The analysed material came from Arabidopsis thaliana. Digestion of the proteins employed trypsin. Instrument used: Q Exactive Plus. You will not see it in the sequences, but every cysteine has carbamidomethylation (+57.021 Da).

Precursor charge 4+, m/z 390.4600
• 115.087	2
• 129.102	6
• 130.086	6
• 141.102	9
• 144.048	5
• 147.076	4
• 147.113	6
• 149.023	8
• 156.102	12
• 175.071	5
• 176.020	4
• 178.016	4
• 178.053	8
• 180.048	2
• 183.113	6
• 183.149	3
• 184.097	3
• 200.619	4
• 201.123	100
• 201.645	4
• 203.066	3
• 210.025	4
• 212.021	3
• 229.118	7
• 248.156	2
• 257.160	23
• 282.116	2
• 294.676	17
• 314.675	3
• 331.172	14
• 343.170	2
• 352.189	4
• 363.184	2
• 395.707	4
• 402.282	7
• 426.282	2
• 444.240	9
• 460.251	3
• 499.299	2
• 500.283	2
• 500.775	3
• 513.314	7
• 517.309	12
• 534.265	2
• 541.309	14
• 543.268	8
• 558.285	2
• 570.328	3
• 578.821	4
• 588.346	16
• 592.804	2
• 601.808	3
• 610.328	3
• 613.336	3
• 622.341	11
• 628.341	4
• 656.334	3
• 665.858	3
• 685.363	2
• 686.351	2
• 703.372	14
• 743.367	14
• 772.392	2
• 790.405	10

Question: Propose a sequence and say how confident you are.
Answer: DISSRPLSDADRVK, 99%

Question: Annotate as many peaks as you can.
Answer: 129.102 y1-H2O, 130.086 y1-NH3, 147.076 internal-SS-CO, 147.113 y1, 175.071 internal-SS, 201.123 a2, 201.645 y3²⁺, 203.066 internal-SD, 229.118 b2, 294.676 y5²⁺, 331.172 internal-SSR, 343.170 internal-ADR, 352.189 y6²⁺, 395.707 y7²⁺, 402.282 y3, 444.240 y12³⁺, 499.299 y4-H2O, 500.283 y4-NH3, 500.775 y9²⁺, 517.309 y4, 578.821 y10²⁺, 588.346 y5, 613.336 y11-H2O²⁺, 622.341 y11²⁺, 628.341 a6, 656.334 b6, 665.858 y12²⁺, 685.363 y6-H2O, 686.351 y6-NH3, 703.372 y6, 772.392 y7-H2O, 790.405 y7

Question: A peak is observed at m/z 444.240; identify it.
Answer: The annotation at m/z 444.240 is y12³⁺, which stands for the last 12 residues (SSRPLSDADRVK), charge 3+.

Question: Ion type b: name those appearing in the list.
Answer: b2 and b6.